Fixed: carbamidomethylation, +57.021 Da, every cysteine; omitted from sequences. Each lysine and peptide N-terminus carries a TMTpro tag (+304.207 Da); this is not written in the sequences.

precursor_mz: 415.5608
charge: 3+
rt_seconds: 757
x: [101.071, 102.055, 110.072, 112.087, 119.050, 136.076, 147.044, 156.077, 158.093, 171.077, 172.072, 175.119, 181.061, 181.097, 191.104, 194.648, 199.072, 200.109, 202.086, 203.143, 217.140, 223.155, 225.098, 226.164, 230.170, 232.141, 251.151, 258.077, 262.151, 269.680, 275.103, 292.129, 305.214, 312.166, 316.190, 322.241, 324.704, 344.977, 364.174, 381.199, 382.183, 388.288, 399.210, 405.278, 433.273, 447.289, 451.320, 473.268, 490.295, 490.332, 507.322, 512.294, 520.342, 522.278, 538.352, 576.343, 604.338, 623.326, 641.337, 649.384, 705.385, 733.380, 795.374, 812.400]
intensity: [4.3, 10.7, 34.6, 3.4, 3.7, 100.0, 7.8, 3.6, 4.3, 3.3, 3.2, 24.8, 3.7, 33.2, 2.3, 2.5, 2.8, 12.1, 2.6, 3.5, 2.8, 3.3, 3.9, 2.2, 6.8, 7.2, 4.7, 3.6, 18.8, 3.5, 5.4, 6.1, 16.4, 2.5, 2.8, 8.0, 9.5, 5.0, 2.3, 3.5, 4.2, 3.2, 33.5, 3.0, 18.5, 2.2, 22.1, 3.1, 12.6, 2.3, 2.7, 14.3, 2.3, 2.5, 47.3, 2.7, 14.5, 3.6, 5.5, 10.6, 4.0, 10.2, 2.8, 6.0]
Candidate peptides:
1) QGNELHSR, probability 99%
Formula: C45[13C]7H86N16[15N]2O17 | Mass error: +0.9 ppm | Matched intensity: 45% | Bond coverage: 7 of 7 | Precursor neutral mass: 1243.661 Da | Order not shown by the fragments: none
Ion assignments: immonium Q at 101.071; immonium E at 102.055; immonium H at 110.072; immonium R-NH3 at 112.087; y1-NH3 at 158.093; y1 at 175.119; y3-H2O^2 at 191.104; y3^2 at 200.109; y2 at 262.151; tag ion at 305.214; y5-H2O^2 at 312.166; y3-H2O at 381.199; y3-NH3 at 382.183; y3 at 399.210; a1 at 405.278; b1 at 433.273; b2-NH3 at 473.268; b2 at 490.295; y4 at 512.294; a3 at 576.343; b3 at 604.338; y5-H2O at 623.326; y5 at 641.337; a4 at 705.385; b4 at 733.380; y7-NH3 at 795.374; y7 at 812.400

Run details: Sample: Arabidopsis thaliana. Recorded for this sample: material: seedlings; medium: MS solid medium. Digestion: trypsin. How were the spectra acquired? On Q Exactive HF, using HCD.